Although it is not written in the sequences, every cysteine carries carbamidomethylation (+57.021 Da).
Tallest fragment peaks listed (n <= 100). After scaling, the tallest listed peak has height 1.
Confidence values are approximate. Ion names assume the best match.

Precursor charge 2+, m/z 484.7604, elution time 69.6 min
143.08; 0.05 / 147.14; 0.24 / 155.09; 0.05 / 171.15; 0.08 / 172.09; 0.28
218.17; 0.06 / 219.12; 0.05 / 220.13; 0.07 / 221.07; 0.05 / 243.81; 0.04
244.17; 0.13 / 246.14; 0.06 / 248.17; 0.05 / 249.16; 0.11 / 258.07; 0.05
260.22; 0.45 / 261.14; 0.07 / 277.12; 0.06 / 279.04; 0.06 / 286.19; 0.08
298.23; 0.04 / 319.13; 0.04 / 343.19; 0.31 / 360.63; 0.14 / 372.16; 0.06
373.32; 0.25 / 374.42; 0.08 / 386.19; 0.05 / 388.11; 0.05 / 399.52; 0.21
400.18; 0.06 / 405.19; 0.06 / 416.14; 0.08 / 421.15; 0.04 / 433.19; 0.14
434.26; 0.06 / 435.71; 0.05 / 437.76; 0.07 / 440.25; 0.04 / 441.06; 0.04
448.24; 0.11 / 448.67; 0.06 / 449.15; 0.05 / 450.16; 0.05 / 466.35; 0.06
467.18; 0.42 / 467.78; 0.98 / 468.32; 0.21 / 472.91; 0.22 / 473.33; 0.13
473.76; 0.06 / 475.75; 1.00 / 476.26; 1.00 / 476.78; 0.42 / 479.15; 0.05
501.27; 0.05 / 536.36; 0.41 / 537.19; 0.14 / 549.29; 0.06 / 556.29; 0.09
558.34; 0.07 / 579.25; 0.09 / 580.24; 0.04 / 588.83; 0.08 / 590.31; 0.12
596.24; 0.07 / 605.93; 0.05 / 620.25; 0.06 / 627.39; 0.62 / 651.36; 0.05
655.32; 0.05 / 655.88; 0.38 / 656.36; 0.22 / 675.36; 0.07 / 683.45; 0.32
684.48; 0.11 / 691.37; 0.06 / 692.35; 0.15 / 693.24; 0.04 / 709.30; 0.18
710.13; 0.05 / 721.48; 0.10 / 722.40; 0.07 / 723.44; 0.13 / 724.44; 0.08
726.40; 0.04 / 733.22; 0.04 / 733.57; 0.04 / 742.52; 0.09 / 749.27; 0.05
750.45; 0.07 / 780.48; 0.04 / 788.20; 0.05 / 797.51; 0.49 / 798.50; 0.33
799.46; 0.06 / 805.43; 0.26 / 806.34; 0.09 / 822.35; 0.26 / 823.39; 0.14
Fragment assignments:
147.14	y1
260.22	y2
373.32	y3
536.36	y4
683.45	y5
797.51	y6
399.52	y6++
172.09	b2
286.19	b3
433.19	b4
596.24	b5
709.30	b6
822.35	b7
780.48	y6-NH3
155.09	b2-NH3
416.14	b4-NH3
579.25	b5-NH3
691.37	b6-H2O
692.35	b6-NH3
805.43	b7-NH3
258.07	a3
475.75	precursor-H2O++
374.42	y3 M+1
434.26	b4 M+1
537.19	y4 M+1
580.24	b5-NH3 M+1
684.48	y5 M+1
693.24	b6-NH3 M+1
710.13	b6 M+1
806.34	b7-NH3 M+1
823.39	b7 M+1
Sequences that fit:
  GNNFYIIK, confident
PTMs: none | Formula: C46H69N11O12 | Calculated mass: 967.5127 Da | Bond coverage: 6 of 7 | From protein: cGMP-dependent protein kinase (AB1Y20_003883, A0AB34J666) | Protein positions: 67-74 | Species: Prymnesium parvum | Precursor neutral mass: 967.506 Da

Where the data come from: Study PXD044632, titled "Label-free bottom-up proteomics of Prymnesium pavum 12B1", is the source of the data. Species sampled: Prymnesium parvum. Sample details: strain: 12B1; material: lyophilized cell pellet; extract: tryptic peptides (urea/SDS lysate). Digested with trypsin. These are CID spectra acquired on Orbitrap Fusion. Fragment masses are of low resolution, good to about 0.5 m/z.